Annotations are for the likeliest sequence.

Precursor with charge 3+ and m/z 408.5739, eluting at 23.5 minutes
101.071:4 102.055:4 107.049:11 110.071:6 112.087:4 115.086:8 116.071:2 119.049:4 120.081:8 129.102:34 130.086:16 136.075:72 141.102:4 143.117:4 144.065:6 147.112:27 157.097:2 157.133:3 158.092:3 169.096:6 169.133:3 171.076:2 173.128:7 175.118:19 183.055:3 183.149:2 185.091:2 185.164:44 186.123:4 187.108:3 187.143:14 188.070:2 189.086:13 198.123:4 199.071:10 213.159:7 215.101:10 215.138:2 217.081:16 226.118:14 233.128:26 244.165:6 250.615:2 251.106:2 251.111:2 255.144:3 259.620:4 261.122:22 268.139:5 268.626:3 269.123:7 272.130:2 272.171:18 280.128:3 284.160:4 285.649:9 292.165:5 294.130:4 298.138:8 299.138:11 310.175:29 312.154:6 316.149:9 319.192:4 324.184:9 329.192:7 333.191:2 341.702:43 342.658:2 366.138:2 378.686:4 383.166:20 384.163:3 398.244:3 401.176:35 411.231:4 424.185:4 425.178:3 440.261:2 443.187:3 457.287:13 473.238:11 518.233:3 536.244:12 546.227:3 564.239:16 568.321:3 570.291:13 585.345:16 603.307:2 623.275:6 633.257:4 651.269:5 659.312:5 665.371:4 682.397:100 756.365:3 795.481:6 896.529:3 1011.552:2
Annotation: 175.12: y1 +R | 272.17: y2 +P | 457.29: y3 +K(cam) | 585.35: y4 +Q | 682.40: y5 +P | 341.70: y5++ | 795.48: y6 +L | 398.24: y6++ | 896.53: y7 +T | 1011.55: y8 +D | 213.16: b2 +LV | 158.09: y1-NH3 | 255.14: y2-NH3 | 440.26: y3-NH3 | 568.32: y4-NH3 | 665.37: y5-NH3 | 333.19: y5-NH3++ | 310.18: b3-H2O | 185.16: a2 | 298.14: VDT-H2O internal | 316.15: VDT internal | 411.23: PQK(cam) internal | 101.07: Q immonium | 112.09: R-NH3 immonium
Call: LVDTLPQK(cam)PR (more likely than not)
Measured neutral mass: 1222.700 Da

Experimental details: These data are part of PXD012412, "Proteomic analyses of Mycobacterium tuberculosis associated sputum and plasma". Organisms in this study: Mycobacterium tuberculosis and Homo sapiens. Conditions of this sample: extract: FASP tryptic digest. Proteins were subjected to digestion with trypsin. The mass spectrometer used was Q Exactive, with HCD as the fragmentation method.